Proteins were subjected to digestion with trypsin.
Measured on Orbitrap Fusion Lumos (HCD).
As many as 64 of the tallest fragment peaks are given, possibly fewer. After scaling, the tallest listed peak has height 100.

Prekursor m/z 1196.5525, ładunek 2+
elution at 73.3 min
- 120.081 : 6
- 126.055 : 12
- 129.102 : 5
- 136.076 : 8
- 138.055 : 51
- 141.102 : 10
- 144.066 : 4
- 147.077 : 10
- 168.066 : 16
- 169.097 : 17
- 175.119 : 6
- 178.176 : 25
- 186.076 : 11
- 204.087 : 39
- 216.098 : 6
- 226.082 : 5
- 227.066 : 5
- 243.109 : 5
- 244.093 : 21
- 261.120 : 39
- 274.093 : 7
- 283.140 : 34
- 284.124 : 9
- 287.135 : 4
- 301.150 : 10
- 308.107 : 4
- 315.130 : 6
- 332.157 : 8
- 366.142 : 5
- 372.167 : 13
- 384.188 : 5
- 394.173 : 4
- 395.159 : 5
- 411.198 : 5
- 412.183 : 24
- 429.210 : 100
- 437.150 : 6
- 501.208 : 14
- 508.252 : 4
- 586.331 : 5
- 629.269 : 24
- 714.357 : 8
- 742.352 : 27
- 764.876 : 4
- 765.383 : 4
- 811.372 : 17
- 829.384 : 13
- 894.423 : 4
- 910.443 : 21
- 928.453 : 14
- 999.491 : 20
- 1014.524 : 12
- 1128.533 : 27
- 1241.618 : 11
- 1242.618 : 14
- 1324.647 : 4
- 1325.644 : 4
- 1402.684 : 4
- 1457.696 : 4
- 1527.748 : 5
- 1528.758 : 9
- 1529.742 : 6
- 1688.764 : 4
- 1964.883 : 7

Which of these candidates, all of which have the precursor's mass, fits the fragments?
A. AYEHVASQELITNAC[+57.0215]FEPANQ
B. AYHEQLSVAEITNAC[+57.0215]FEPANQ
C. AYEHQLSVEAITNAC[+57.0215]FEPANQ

B
Matches (b and y ions) = 8 for A, 14 for B and 12 for C.

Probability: 99%
Fragment annotation:
  429.210 y(4)
  261.120 y(2)
  283.140 int. PAN
  742.352 b(6)
  1128.533 b(10)
  629.269 b(5)
  412.183 y(4)-NH3
  910.443 b(8)-H2O
  244.093 y(2)-NH3
  999.491 b(9)
  169.097 int. PA
  811.372 b(7)-H2O
  1242.618 b(11) 13C
  928.453 b(8)
  501.208 b(4)
  829.384 b(7)
  372.167 b(3)
  1241.618 b(11)
  141.102 int. PA-CO
  147.077 y(1)
  1528.758 b(14) 13C
  714.357 a(6)
  136.076 Imm-Y
  332.157 y(3)
  315.130 y(3)-NH3
  120.081 Imm-F
  437.150 int. C[+57.0215]FE
  216.098 int. TN
  1527.748 b(14)
  243.109 y(2)-H2O
  411.198 y(4)-H2O
  308.107 int. C[+57.0215]F
  1325.644 b(12)-NH3
  287.135 int. TNA
  508.252 int. HEQL
  1324.647 b(12)-H2O